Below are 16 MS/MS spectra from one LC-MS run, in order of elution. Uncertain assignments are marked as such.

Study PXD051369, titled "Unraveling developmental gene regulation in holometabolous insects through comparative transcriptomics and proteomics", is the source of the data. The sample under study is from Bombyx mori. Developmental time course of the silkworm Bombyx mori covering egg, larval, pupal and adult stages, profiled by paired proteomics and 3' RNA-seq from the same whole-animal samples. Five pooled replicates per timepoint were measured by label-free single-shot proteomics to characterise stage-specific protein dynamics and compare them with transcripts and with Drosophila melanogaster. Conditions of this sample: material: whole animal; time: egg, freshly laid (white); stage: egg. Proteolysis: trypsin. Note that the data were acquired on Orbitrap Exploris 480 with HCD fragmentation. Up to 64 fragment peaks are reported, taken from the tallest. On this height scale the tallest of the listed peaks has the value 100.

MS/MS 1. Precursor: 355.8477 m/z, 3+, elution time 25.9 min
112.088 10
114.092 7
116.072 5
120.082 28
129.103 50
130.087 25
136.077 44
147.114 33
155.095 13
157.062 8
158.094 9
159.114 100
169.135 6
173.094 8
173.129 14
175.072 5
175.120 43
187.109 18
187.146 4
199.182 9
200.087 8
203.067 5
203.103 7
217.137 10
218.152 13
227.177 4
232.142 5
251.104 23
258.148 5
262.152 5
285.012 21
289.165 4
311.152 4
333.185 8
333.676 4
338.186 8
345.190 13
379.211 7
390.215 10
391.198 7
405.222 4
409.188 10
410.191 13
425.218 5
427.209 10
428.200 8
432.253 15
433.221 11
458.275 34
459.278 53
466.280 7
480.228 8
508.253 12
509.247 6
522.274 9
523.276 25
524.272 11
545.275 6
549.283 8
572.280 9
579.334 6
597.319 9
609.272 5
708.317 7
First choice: IPFSH(+57.02)HDR
Probability correct: 40%
Annotation: y1 at 175.120; F immonium at 120.082; R-NH3 immonium at 112.088; y3 at 427.209; y1-NH3 at 158.094; y6²⁺ at 428.200; y5 at 708.317; y4²⁺ at 311.152

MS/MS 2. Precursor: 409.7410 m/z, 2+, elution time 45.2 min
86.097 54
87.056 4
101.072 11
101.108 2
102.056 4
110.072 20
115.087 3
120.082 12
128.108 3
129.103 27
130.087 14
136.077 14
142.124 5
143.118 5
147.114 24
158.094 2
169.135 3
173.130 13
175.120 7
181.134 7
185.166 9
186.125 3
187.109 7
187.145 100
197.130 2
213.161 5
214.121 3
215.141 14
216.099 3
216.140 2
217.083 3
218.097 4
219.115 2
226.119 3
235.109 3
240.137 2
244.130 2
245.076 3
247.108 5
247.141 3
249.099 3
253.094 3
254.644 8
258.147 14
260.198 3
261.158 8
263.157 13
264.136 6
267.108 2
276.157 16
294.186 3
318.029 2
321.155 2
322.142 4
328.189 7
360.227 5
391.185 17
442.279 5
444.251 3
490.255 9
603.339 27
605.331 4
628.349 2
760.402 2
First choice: TILVDEK as its M+1 isotope
Probability correct: 99%
Monoisotopic mass: 816.4593 Da
Explained intensity: 59%
Backbone bonds with an ion: 5 of 6
Annotation: a2 at 187.145; L/I immonium at 86.097; y1-H2O at 129.103; y5 at 603.339; y1 at 147.114; y3 at 391.185; y2 at 276.157; y2-H2O at 258.147; y1-NH3 at 130.087; b2 at 215.141; y4 at 490.255; int(LV-CO) at 185.166; int(LVD) at 328.189; int(LV) at 213.161; E immonium at 102.056; b2-H2O at 197.130; K immonium at 101.108

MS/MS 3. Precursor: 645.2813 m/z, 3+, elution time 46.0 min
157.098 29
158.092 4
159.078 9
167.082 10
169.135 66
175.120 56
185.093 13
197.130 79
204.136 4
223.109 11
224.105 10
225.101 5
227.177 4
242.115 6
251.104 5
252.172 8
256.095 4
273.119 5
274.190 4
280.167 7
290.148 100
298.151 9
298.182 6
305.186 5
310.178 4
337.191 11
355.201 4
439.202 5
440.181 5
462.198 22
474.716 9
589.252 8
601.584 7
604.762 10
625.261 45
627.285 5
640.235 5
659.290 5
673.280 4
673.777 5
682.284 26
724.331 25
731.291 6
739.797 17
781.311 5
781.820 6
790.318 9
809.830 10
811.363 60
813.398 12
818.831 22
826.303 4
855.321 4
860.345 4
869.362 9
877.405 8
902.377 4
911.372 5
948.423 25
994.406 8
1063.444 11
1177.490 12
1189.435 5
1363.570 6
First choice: (+26.02)-LGTGTDGENDHSVYGDDR
Probability correct: 85%
Monoisotopic mass: 1932.8086 Da
Explained intensity: 76%
Backbone bonds with an ion: 14 of 17
Taxon: Bombyx mori
Annotation: y2 at 290.148; b2 at 197.130; a2 at 169.135; y7 at 811.363; y1 at 175.120; y5 at 625.261; y12²⁺ at 682.284; y8 at 948.423; y6 at 724.331; y4 at 462.198; y15²⁺ at 818.831; y13²⁺ at 739.797; y10 at 1177.490; y9 at 1063.444; b4-H2O at 337.191; y15-H2O²⁺ at 809.830; y8²⁺ at 474.716; y14²⁺ at 790.318; y16²⁺ at 869.362; int(GT) at 159.078; y10²⁺ at 589.252; b3-H2O at 280.167; y14-H2O²⁺ iso1 at 781.820; b3 at 298.182; y13-NH3²⁺ at 731.291; y12 at 1363.570; y14-H2O²⁺ at 781.311; int(HS) at 225.101; y12-NH3²⁺ at 673.777; y2-NH3 at 273.119; y16-H2O²⁺ at 860.345; b4 at 355.201; y1-NH3 at 158.092; y12-H2O²⁺ at 673.280

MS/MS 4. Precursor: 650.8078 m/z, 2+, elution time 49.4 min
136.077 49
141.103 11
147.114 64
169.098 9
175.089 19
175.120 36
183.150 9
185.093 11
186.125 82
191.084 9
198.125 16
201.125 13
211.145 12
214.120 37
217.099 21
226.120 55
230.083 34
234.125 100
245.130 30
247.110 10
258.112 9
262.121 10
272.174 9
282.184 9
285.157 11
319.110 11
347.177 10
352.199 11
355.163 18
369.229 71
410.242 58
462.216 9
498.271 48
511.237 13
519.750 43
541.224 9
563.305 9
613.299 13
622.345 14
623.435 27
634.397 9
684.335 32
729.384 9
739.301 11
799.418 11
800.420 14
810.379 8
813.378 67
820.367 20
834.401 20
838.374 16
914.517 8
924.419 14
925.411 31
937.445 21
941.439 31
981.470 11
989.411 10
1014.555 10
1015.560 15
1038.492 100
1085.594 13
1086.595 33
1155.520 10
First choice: NFPQEADEPPR as its M+1 isotope
Probability correct: 99%
Monoisotopic mass: 1298.5891 Da
Explained intensity: 40%
Backbone bonds with an ion: 9 of 10
Taxon: Bombyx mori
Annotation: y9 at 1038.492; a2 at 234.125; y3 at 369.229; y7 at 813.378; y4 at 498.271; y9²⁺ at 519.750; y1 at 175.120; y6 at 684.335; y8 at 941.439; int(PQE) at 355.163; y8-NH3 at 924.419; y9-NH3²⁺ at 511.237; y5 at 613.299; y3-NH3 at 352.199; b2 at 262.121; y2 at 272.174; y8-H2O²⁺ at 462.216

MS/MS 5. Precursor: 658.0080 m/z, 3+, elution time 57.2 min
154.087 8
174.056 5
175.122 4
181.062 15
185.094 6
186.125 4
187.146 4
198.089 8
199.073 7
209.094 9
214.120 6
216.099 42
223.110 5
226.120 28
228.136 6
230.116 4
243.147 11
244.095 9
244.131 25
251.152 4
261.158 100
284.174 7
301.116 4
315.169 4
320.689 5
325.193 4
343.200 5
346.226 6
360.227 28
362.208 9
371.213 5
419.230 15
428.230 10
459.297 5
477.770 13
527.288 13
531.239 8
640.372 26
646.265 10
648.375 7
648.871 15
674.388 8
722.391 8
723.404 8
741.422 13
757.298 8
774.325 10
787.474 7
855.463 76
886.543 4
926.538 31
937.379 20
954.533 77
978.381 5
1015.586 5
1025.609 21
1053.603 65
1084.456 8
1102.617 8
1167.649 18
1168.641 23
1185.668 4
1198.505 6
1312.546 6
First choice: no peptide assigned

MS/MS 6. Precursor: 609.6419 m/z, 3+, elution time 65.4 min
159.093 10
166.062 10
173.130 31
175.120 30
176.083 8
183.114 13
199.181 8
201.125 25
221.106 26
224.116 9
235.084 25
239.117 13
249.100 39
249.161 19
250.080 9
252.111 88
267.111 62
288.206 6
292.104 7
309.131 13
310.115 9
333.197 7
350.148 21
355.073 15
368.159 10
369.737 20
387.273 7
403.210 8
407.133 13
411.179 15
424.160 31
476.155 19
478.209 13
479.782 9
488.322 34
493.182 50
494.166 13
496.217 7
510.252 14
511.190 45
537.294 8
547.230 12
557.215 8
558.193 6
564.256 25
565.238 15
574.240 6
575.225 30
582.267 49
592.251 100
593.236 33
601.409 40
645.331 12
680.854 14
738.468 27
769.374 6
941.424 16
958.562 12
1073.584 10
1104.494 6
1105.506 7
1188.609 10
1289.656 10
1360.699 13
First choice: EHTVATDDGYHLTVLR
Probability correct: 99%
Monoisotopic mass: 1825.8959 Da
Explained intensity: 32%
Backbone bonds with an ion: 13 of 15
Taxon: Bombyx mori
Specificity: one end was not made by the enzyme
Annotation: b2 at 267.111; y5 at 601.409; b2-H2O at 249.100; y4 at 488.322; y1 at 175.120; y6 at 738.468; b3-H2O at 350.148; y6²⁺ at 369.737; y12²⁺ at 680.854; y12 at 1360.699; a2 at 239.117; y11²⁺ at 645.331; y8 at 958.562; y10 at 1188.609; y11 at 1289.656; b3 at 368.159; y9 at 1073.584; y8²⁺ at 479.782; y9²⁺ at 537.294; y3 at 387.273; y2 at 288.206

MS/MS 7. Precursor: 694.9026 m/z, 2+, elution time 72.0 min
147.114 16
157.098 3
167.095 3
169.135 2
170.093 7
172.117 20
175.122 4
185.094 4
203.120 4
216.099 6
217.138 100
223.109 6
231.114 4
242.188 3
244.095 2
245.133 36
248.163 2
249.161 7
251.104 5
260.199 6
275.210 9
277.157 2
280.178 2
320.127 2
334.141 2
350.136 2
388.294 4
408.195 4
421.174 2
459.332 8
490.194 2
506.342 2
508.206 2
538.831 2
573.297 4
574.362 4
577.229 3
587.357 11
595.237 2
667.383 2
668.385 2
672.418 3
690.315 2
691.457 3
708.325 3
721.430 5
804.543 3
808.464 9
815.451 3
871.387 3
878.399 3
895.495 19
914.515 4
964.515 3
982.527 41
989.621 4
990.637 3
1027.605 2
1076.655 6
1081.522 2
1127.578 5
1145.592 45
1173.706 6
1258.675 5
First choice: GGTPSGQLK(+57.02)FVLK
Probability correct: 40%
Annotation: y1 at 147.114; y10²⁺ at 587.357; y2 at 260.199; y9 at 1076.655; b3 at 216.099; y10 at 1173.706; y8 at 989.621; y2-H2O at 242.188; y5 at 691.457; y6 at 804.543; y4 at 506.342; y9²⁺ at 538.831

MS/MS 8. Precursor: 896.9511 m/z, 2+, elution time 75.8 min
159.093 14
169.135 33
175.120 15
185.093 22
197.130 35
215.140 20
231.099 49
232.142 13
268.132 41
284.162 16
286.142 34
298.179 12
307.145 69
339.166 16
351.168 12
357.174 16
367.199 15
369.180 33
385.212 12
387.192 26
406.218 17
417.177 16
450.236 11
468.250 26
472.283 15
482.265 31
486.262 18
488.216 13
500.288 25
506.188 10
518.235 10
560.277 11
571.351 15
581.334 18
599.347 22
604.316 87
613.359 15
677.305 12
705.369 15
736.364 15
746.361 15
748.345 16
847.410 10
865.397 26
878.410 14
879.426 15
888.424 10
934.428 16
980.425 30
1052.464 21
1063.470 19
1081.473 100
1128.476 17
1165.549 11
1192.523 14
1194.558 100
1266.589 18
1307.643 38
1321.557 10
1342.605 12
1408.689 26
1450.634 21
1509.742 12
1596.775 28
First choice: VPSTTIITDC(+57.02)TPTVC(+57.02)K
Probability correct: 75%
Annotation: y9 at 1081.473; y10 at 1194.558; y5 at 604.316; y2 at 307.145; int(PST-H2O) at 268.132; y11 at 1307.643; b2 at 197.130; int(PST) at 286.142; a2 at 169.135; y8 at 980.425; y14 at 1596.775; y12 at 1408.689; int(PSTT) at 387.192; y7 at 865.397; b5-H2O at 468.250; int(PS) at 185.093; b6 at 599.347; int(TI) at 215.140; y9-H2O at 1063.470; b6-H2O at 581.334; b5 at 486.262; y3 at 406.218; b3 at 284.162; int(PSTTII) at 613.359; a6 at 571.351; b4-H2O at 367.199; y6 at 705.369; y13-H2O²⁺ at 746.361; y13 at 1509.742; b4 at 385.212; int(PTV) at 298.179; y15²⁺ at 847.410

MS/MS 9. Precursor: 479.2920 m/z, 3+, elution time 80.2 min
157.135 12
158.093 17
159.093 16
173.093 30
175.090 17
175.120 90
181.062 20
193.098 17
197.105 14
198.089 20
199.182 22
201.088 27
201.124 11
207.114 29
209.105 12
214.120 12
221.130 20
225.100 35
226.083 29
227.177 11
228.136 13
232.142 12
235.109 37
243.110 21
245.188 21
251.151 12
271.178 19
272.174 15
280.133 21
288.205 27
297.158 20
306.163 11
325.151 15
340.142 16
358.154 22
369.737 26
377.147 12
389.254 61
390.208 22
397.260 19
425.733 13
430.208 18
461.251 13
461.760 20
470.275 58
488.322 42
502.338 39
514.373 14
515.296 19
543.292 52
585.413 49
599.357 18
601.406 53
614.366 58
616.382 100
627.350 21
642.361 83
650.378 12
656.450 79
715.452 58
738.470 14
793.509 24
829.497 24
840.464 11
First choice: RDSALVHAALLLR as its M+1 isotope
Probability correct: 99%
Monoisotopic mass: 1433.8467 Da
Explained intensity: 33%
Backbone bonds with an ion: 8 of 12
Annotation: y1 at 175.120; b6 at 642.361; y6 at 656.450; a6 at 614.366; b5 at 543.292; y5 at 585.413; y2 at 288.205; y7 at 793.509; y2-NH3 at 271.178; y7²⁺ at 397.260; a5 at 515.296; b4 at 430.208; y1-NH3 at 158.093; y4 at 514.373; b9²⁺ at 461.251; b8²⁺ at 425.733

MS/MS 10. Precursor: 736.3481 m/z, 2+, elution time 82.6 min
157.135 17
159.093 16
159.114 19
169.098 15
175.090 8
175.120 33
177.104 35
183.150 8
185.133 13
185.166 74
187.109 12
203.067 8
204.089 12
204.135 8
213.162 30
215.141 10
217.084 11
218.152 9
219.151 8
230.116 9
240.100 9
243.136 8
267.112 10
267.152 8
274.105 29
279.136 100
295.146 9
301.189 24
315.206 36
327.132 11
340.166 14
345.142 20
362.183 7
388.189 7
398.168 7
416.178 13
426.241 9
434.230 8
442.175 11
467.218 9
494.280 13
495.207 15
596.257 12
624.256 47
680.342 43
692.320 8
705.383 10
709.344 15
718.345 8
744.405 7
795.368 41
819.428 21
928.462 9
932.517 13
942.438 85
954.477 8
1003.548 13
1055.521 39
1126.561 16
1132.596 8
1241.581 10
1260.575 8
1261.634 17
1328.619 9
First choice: AASDALFDGEGYVR as its M+1 isotope
Probability correct: 90%
Monoisotopic mass: 1469.6787 Da
Explained intensity: 33%
Backbone bonds with an ion: 9 of 13
Taxon: Bombyx mori
Annotation: y8 at 942.438; y6 at 680.342; y7 at 795.368; y9 at 1055.521; y1 at 175.120; int(ASD) at 274.105; b4 at 345.142; y10 at 1126.561; y4 at 494.280; b5 at 416.178; b4-H2O at 327.132; y11 at 1241.581; b3 at 230.116; y12 at 1328.619; a5 at 388.189; b5-H2O at 398.168

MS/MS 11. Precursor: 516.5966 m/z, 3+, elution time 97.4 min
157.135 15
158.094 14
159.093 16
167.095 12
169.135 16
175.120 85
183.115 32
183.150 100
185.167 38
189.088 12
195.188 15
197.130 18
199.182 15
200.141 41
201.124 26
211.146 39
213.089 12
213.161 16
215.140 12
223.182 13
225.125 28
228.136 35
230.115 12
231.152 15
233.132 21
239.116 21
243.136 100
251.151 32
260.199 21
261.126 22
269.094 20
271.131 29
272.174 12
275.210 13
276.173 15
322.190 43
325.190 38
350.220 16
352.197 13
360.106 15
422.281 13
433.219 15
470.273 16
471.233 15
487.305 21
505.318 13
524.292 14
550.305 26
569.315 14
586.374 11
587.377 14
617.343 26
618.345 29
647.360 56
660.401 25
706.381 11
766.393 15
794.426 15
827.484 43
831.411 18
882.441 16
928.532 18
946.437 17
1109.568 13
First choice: YPINLDDFM(+15.99)FKK as its M+1 isotope
Probability correct: 80%
Annotation: b2 at 261.126; a2 at 233.132; y6 at 831.411; y7 at 946.437; y7-CH4SO at 882.441; b4-NH3 at 471.233; y4 at 569.315; y3 at 422.281; y9-CH4SO at 1109.568; y2 at 275.210; y4-CH4SO at 505.318

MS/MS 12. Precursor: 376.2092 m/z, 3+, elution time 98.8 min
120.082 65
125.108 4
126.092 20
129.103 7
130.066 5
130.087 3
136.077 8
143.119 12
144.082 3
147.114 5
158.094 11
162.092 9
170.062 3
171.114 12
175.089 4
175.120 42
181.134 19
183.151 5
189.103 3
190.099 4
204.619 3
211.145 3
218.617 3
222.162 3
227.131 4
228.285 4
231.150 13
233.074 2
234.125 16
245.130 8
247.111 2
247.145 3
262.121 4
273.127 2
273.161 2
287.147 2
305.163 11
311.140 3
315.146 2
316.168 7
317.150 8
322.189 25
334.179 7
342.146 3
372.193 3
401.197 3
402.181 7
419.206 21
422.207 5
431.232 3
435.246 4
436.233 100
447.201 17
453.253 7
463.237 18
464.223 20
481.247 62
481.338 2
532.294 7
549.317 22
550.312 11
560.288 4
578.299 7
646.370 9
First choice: (+42.01)-KYFPLNFR
Probability correct: 90%
Monoisotopic mass: 1125.5971 Da
Explained intensity: 74%
Backbone bonds with an ion: 7 of 7
Annotation: y3 at 436.233; F immonium at 120.082; b3 at 481.247; y1 at 175.120; y2 at 322.189; y4 at 549.317; y3-NH3 at 419.206; b3-NH3 at 464.223; b3-H2O at 463.237; int(NF-CO) at 234.125; a1 at 143.119; b1 at 171.114; y1-NH3 at 158.094; y2-NH3 at 305.163; y5 at 646.370; Y immonium at 136.077; int(FP) at 245.130; b2-NH3 at 317.150; y4-NH3 at 532.294; a3 at 453.253; b4 at 578.299; b2-H2O at 316.168; b2 at 334.179; int(PL-CO) at 183.151; b4-H2O at 560.288; int(NF) at 262.121; y3²⁺ at 218.617; int(YF) at 311.140; int(PL) at 211.145

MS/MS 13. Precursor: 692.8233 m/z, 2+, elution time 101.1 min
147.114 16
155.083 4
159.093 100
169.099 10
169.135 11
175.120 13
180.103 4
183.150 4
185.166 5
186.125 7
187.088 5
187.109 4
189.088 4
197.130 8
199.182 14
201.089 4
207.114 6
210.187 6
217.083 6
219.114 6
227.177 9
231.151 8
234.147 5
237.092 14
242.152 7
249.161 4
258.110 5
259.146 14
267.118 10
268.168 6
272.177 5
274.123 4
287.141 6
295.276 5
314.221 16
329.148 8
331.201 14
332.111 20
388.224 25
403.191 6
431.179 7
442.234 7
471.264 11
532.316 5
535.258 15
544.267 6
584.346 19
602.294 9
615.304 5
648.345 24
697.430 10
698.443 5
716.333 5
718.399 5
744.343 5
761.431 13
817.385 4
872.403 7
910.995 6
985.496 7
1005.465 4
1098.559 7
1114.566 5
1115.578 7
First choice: TDDVLAEQLYMS
Probability correct: 90%
Monoisotopic mass: 1383.6228 Da
Explained intensity: 13%
Backbone bonds with an ion: 9 of 11
Specificity: one end was not made by the enzyme
Annotation: b3 at 332.111; y2 at 237.092; b4 at 431.179; b9 at 985.496; b8 at 872.403; b5 at 544.267; b2 at 217.083; b6 at 615.304; b7 at 744.343; a2 at 189.088

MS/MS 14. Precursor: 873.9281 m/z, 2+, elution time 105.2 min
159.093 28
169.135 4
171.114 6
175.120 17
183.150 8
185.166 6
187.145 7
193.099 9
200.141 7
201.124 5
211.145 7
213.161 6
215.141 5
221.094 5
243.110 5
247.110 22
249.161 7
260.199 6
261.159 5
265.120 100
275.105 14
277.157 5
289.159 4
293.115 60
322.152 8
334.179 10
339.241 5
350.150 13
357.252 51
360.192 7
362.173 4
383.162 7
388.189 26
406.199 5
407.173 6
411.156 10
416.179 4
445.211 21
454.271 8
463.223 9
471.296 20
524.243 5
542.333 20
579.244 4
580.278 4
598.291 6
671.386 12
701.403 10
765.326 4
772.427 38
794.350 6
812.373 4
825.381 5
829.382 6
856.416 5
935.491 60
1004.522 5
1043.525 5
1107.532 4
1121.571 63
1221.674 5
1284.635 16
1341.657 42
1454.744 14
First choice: EYLGYWYTEANPLK
Probability correct: 99%
Monoisotopic mass: 1745.8301 Da
Explained intensity: 77%
Backbone bonds with an ion: 10 of 13
Specificity: one end was not made by the enzyme
Annotation: a2 at 265.120; y9 at 1121.571; y8 at 935.491; b2 at 293.115; y3 at 357.252; y11 at 1341.657; y7 at 772.427; W immonium at 159.093; b3-H2O at 388.189; b4-H2O at 445.211; y5 at 542.333; y4 at 471.296; y10 at 1284.635; b2-H2O at 275.105; y12 at 1454.744; int(YW) at 350.150; int(YLG) at 334.179; int(GY-CO) at 193.099; b4 at 463.223; int(PL-CO) at 183.150; y4-NH3 at 454.271; int(PL) at 211.145; int(YL-CO) at 249.161; int(GYW) at 407.173; b6-H2O at 794.350; int(LG) at 171.114; y2 at 260.199; int(YL) at 277.157; int(GY) at 221.094; b3 at 406.199; y3-H2O at 339.241; b6 at 812.373; int(TEAN) at 416.179

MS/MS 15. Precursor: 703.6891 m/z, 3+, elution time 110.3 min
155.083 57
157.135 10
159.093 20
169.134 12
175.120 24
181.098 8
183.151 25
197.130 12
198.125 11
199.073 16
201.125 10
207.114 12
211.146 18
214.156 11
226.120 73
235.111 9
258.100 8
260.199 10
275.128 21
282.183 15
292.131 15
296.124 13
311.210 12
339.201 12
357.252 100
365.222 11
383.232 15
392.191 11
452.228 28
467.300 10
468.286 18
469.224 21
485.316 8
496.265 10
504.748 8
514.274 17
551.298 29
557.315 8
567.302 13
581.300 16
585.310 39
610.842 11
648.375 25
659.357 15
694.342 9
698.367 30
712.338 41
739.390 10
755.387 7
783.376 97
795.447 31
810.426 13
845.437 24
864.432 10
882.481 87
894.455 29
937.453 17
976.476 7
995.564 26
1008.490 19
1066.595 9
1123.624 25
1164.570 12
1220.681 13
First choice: GDVIEIAGTMSGGGRSTMRGR as its M+1 isotope
Probability correct: 10%
Lower-ranked matches: QLQHQLN(+0.98)EVQSKADEANR (10%); QLQHQLNEVQSKADEANR as its M+1 isotope (10%); QLQHQLNEVQSKADEAN(+0.98)R (5%)
Annotation (first sequence): b7 at 698.367; y8-NH3²⁺ at 452.228; y1 at 175.120; y7-H2O at 845.437; b8 at 755.387

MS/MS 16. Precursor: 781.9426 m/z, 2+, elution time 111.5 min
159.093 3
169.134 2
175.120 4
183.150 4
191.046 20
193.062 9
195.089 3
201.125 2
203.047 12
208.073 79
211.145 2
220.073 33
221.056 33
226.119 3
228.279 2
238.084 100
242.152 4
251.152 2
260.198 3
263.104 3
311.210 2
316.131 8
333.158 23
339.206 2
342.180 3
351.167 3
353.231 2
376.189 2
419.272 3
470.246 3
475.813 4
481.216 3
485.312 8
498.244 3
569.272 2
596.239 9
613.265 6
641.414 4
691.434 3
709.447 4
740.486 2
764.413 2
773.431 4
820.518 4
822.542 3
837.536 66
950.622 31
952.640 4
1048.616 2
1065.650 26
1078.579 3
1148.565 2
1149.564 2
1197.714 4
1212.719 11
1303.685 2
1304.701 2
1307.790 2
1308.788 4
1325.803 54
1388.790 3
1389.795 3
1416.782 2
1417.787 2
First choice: unidentified